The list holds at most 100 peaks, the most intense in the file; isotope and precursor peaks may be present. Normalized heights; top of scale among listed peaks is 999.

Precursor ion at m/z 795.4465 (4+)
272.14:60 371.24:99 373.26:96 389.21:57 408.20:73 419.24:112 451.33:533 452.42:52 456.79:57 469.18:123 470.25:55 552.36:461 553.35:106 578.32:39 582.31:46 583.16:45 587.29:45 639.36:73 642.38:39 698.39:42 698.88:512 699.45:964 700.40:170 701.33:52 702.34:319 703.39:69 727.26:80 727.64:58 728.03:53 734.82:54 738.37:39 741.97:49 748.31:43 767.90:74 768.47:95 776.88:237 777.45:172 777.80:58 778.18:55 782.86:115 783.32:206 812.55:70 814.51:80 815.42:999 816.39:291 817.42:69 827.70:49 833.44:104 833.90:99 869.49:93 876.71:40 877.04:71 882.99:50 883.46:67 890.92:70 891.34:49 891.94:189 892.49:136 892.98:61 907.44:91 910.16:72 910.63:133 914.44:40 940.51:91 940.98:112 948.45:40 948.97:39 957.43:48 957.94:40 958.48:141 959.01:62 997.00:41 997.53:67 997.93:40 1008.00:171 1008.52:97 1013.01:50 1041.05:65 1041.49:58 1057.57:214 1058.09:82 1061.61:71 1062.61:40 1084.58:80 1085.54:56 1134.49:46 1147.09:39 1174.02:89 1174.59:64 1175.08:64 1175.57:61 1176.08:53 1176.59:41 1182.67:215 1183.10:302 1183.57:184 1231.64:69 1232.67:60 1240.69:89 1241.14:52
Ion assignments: y1 +K[TMTpro] 451.33, y2 +T 552.36, y3 +F 699.45, y4 +I 812.55, y5 +G 869.49, y7 +ST 1057.57, y14 2+ 891.94, y17 2+ +GQL 1041.05, y19 2+ +PW 1183.10, b1 +[TMTpro]-N 419.24, b3 +PA 587.29, b4 +D 702.34, b5 +I 815.42, b10 2+ 698.88, b12 2+ +GV 776.88, b14 2+ +DI 890.92, b15 2+ +V 940.98, b16 2+ +I 997.00, b17 2+ +E 1061.61, b21 2+ 1240.69, y1 isotope 452.42, y2 isotope 553.35, y3 isotope 700.40, b4 isotope 703.39, b5 isotope 816.39
Putative peptide: [TMTpro]-NPADIPWGQLGVDIVIESTGIFTK[TMTpro]
Chance of being right: 99%
Organism: Streptomyces formicae; Order not shown by the fragments: P2-A3, P6-W7, G8-L10, G11-V12, D13-I14, S18-T19

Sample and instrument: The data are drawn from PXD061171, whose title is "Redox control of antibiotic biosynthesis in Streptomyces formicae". The sample under study is from Streptomyces formicae. Sample conditions: material: whole-cell biomass; medium: SFM agar; time: 5 days growth. Digestion protease: trypsin. The peptide ions were fragmented by CID; the mass spectrometer was Orbitrap Eclipse. Fragment tolerance: 0.5 m/z.